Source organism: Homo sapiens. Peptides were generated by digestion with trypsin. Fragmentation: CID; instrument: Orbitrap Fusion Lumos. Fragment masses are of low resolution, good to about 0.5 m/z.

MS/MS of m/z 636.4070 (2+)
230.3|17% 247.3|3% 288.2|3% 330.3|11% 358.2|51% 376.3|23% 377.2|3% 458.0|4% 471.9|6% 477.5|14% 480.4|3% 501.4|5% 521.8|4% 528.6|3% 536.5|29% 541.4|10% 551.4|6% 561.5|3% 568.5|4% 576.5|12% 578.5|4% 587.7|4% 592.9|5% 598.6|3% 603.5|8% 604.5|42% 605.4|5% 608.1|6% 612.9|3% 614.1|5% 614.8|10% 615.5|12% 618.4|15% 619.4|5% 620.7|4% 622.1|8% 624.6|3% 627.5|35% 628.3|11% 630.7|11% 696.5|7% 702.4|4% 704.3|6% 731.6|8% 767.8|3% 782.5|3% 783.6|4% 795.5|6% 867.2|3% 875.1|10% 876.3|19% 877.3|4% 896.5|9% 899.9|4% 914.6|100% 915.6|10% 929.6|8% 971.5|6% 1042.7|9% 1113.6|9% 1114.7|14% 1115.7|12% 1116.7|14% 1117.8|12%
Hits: {"[TMT6plex]-QPLQVTK[TMT6plex]": 0.95}
Mods: a TMT 6/10/11-plex tag on the N-terminus and a TMT 6/10/11-plex tag on K7
Formula: C52[13C]8H104N12[15N]2O15
Share of listed intensity explained: 42%
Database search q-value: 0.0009
Protein: Microspherule protein 1 (MCRS1, Q96EZ8)
Position in protein: 124-130
Species: Homo sapiens
Residues the ladder does not order: P2-L3
Annotated peaks:
ion	m/z
a1	330.3
b1	358.2
y1	376.3
y1 M+1	377.2
y6^2	458.0
y2	477.5
b3-NH3	551.4
b3	568.5
y3	576.5
parent-H2O^2	627.5
b4	696.5
b5	795.5
b6	896.5
y6	914.6
y6 M+1	915.6